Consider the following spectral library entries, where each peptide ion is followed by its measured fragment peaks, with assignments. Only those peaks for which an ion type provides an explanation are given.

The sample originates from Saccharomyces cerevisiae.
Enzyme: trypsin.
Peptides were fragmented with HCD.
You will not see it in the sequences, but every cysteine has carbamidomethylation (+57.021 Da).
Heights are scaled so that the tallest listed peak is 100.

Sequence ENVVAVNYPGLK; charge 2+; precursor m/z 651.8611
<pre>
102.06, 6 <a1>
129.10, 9 <y1-18>
130.09, 4 <y1-17>
136.08, 10 <immonium Y>
143.12, 5 <VA-28 internal>
147.11, 10 <y1>
171.11, 4 <VA internal>
186.13, 5 <NV-28 internal>
214.12, 5 <NV internal>
216.10, 29 <a2>
226.08, 39 <b2-18>
227.07, 4 <b2-17>
244.09, 88 <b2>
268.17, 7 <PGL internal>
285.16, 6 <AVN internal>
315.17, 5 <a3>
325.15, 37 <b3-18>
343.16, 50 <b3>
396.26, 4 <y4-18>
414.27, 85 <y4>
424.22, 19 <b4-18>
442.23, 5 <b4>
448.22, 4 <AVNY internal>
495.26, 8 <b5-18>
513.27, 5 <b5>
577.34, 16 <y5>
674.36, 4 <y6-17>
691.38, 33 <y6>
790.45, 40 <y7>
861.49, 100 <y8>
960.56, 56 <y9>
1059.63, 12 <y10>
</pre>
Estimated confidence: 0.99

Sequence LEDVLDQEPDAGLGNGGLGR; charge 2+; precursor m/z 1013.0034
<pre>
175.12, 12 <y1>
215.14, 8 <a2>
232.14, 6 <y2>
243.13, 8 <b2>
299.17, 5 <AGLG internal>
344.15, 5 <EDV internal>
358.16, 30 <b3>
429.24, 12 <a4>
457.23, 15 <b4>
570.32, 6 <b5>
630.34, 13 <y7>
800.44, 12 <y9>
871.48, 16 <y10>
942.45, 10 <b8>
968.49, 14 <y11-18>
1083.56, 100 <y12>
1194.59, 12 <y13-18>
1212.61, 17 <y13>
1323.64, 5 <y14-17>
1340.67, 18 <y14>
1455.70, 24 <y15>
1568.78, 11 <y16>
</pre>
Estimated confidence: 0.99

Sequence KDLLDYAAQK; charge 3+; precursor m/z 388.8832
<pre>
84.04, 5 <immonium Q-17>
84.08, 35 <immonium K-17>
86.10, 100 <immonium L/I>
88.04, 14 <immonium D>
101.07, 5 <immonium Q>
129.10, 63 <y1-18>
130.09, 32 <y1-17>
136.08, 46 <immonium Y>
147.11, 81 <y1>
226.12, 6 <b2-18>
244.13, 10 <b2>
257.16, 5 <y2-18>
258.15, 13 <y2-17>
275.17, 4 <y2>
339.21, 4 <b3-18>
346.21, 13 <y3>
357.22, 12 <b3>
417.25, 15 <y4>
470.30, 5 <b4>
585.33, 9 <b5>
</pre>
Estimated confidence: 0.99